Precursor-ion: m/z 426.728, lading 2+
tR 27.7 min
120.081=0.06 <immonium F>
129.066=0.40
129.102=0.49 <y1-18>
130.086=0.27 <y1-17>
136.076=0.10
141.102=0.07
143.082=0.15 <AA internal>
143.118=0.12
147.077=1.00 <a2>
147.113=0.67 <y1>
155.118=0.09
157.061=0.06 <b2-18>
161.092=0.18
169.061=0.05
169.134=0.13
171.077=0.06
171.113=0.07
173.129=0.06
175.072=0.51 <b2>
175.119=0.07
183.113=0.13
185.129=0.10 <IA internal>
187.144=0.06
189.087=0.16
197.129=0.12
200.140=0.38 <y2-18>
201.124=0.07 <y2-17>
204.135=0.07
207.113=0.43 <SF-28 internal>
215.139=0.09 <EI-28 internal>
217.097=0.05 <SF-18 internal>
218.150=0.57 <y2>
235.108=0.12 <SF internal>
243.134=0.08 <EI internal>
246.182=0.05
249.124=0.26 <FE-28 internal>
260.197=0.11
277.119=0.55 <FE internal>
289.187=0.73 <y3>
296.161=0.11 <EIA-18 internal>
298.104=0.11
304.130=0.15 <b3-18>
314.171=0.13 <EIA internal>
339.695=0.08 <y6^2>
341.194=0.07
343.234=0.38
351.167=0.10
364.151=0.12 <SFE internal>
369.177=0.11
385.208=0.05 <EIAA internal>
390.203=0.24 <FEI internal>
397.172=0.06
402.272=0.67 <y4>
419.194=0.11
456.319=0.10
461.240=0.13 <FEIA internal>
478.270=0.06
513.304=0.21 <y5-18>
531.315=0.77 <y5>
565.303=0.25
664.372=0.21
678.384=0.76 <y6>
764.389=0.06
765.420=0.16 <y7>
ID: SSFEIAAK
Assignment confidence: very strong
Other candidates: none
Modifications: none; Calculated monoisotopic mass: 851.4389 Da; Bond coverage: 7 of 7

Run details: Species in the dataset: Sulfurospirillum multivorans and Sulfurospirillum cavolei NBRC 109482. The sample: material: cells; extract: crude extract, short SDS gel cleanup. The sample was digested using trypsin. Instrument used: Orbitrap Fusion. Fragmentation used: HCD.